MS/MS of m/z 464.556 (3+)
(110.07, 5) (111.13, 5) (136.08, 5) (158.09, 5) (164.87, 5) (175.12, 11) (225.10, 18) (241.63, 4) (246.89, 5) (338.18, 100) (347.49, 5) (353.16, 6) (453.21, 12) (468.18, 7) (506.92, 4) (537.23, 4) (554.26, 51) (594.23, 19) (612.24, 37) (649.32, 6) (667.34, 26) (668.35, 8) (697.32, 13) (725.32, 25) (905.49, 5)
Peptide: SHQDSGLITDYR
Chance of being right: 0.99
Other contenders: none in contention
PTMs: none
Chemical formula: C58H90N18O22
Cleavages seen: 9 of 11
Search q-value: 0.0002
Protein: Aromatic-L-amino-acid decarboxylase (DDC, P20711)
Position in protein: 336-347
Taxon: Homo sapiens
Measured neutral mass: 1390.646 Da
Residues the ladder does not order: S1-H2, S5-G6
Peak assignments: 110.07 [Imm-H], 136.08 [Imm-Y], 158.09 [y1-NH3], 175.12 [y1], 225.10 [b2], 338.18 [y2], 353.16 [b3], 453.21 [y3], 468.18 [b4], 537.23 [y4-NH3], 554.26 [y4], 594.23 [b6-H2O], 612.24 [b6], 649.32 [y5-H2O], 667.34 [y5], 697.32 [a7], 725.32 [b7]

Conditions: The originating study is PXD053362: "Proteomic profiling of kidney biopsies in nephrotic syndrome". The analysed material came from Homo sapiens. Sample conditions: material: laser-microdissected kidney biopsy tissue (FFPE); clinical group: idiopathic nephrotic syndrome. The digestion used trypsin. Instrument: Orbitrap Exploris 480, HCD.